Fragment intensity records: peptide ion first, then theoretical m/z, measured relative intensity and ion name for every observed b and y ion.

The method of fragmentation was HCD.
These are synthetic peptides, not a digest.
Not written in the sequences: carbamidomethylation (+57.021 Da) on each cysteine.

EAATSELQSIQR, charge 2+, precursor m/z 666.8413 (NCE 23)
{960.511, 100} y(8), {503.294, 81} y(4), {744.436, 70} y(6), {631.352, 69} y(5), {1061.559, 56} y(9),
{873.479, 51} y(7), {303.178, 35} y(2), {566.801, 25} y(10)^2+, {1132.596, 23} y(10), {373.172, 21} b(4),
{272.124, 20} b(3), {201.087, 18} b(2), {531.283, 18} y(9)^2+, {175.119, 17} y(1), {830.389, 16} b(8),
{416.262, 15} y(3), {589.246, 15} b(6), {702.330, 14} b(7), {460.204, 8} b(5), {480.759, 6} y(8)^2+,
{1158.564, 6} b(11), {917.421, 4} b(9), {1030.505, 4} b(10), {602.320, 3} y(11)^2+

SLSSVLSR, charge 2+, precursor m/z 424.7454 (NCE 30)
{648.367, 100} y(6), {201.123, 22} b(2), {561.336, 16} y(5), {375.235, 12} y(3), {474.303, 10} y(4),
{175.119, 5} y(1), {262.151, 4} y(2), {288.155, 2} b(3), {761.452, 1} y(7)

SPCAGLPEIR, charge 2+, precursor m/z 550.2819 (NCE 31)
{684.404, 100} y(6), {514.298, 83} y(4), {755.441, 79} y(7), {915.472, 63} y(8), {506.766, 51} y(9)^2+,
{345.123, 43} b(3), {288.203, 42} y(2), {185.092, 24} b(2), {175.119, 17} y(1), {416.160, 15} b(4),
{627.382, 14} y(5), {458.239, 11} y(8)^2+, {586.265, 7} b(6), {473.181, 5} b(5), {812.361, 2} b(8),
{417.246, 2} y(3), {925.445, 1} b(9), {1012.524, 1} y(9)

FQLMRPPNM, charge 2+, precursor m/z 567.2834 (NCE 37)
{858.432, 100} y(7), {745.348, 59} y(6), {458.207, 47} y(4), {276.134, 35} b(2), {150.058, 20} y(1),
{614.308, 19} y(5), {986.491, 9} y(8), {361.154, 4} y(3)

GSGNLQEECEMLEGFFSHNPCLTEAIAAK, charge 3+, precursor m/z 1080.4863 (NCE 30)
{1073.566, 100} y(10), {289.187, 47} y(3), {1342.095, 42} y(23)^2+, {429.209, 41} b(5), {1213.053, 39} y(21)^2+,
{881.933, 37} y(16)^2+, {1068.516, 35} y(19)^2+, {1187.609, 34} y(11), {1002.996, 32} y(18)^2+, {218.150, 31} y(2),
{316.125, 29} b(4), {1406.125, 29} y(24)^2+, {1277.574, 27} y(22)^2+, {147.113, 14} y(1), {703.398, 14} y(7),
{1411.700, 13} y(13), {946.454, 12} y(17)^2+, {1133.038, 12} y(20)^2+, {473.308, 11} y(5), {1324.668, 10} y(12),
{602.351, 9} y(6), {402.271, 8} y(4)

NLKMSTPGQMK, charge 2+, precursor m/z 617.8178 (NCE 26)
{879.406, 100} y(8), {504.254, 82} y(9)^2+, {748.366, 48} y(7), {1007.501, 45} y(9), {560.286, 36} y(5),
{228.134, 23} b(2), {487.270, 21} b(4), {560.796, 13} y(10)^2+, {661.334, 12} y(6), {675.349, 10} b(6),
{278.153, 10} y(2), {356.229, 9} b(3), {957.482, 8} b(9), {147.113, 6} y(1), {574.302, 6} b(5),
{1088.523, 4} b(10), {463.233, 3} y(4), {479.245, 3} b(9)^2+, {406.212, 1} y(3)

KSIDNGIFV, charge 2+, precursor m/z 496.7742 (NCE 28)
{728.394, 100} b(7), {265.155, 90} y(2), {875.462, 39} b(8), {615.310, 37} b(6), {118.086, 35} y(1),
{444.245, 5} b(4), {308.158, 3} b(6)^2+, {329.218, 2} b(3), {558.288, 2} b(5), {364.701, 2} b(7)^2+

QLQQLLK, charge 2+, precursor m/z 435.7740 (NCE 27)
{147.113, 100} y(1), {629.398, 71} y(5), {260.197, 69} y(2), {501.340, 63} y(4), {373.281, 44} y(3),
{242.150, 23} b(2), {370.208, 22} b(3), {742.482, 16} y(6), {315.203, 12} y(5)^2+, {724.435, 3} b(6),
{371.745, 3} y(6)^2+, {498.267, 3} b(4)